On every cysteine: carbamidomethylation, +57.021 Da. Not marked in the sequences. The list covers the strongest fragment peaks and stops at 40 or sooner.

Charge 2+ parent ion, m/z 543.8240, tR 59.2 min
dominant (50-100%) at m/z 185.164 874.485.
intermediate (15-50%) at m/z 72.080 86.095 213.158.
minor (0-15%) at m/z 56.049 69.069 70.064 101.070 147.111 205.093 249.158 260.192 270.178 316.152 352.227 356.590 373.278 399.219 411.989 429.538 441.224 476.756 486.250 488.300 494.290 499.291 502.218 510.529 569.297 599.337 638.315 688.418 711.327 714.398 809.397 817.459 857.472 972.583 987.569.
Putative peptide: VIGESLDLIK (firm)
Monoisotopic mass: 1085.6332 Da
Cleavages seen: 9 of 9
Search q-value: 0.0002
Order not shown by the fragments: none
Peak annotations: imm(V) at 72.080, imm(L/I) at 86.095, y1 at 147.111, a2 at 185.164, b2 at 213.158, y2 at 260.192, b3 at 270.178, y3 at 373.278, b4 at 399.219, b5 at 486.250, y4 at 488.300, y9++ at 494.290, b6 at 599.337, y6 at 688.418, y7 at 817.459, y8 at 874.485, y9 at 987.569

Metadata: Sample organism: Morus alba. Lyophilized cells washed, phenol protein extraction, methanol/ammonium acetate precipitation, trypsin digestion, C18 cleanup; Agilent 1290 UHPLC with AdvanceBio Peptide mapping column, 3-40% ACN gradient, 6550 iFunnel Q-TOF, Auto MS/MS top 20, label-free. Sample conditions: material: suspension culture cells; extract: total protein, phenol extraction, tryptic digest. Enzymatic digestion was performed using trypsin. Precursors were fragmented using CID; instrument: 6550 iFunnel Q-TOF LC/MS.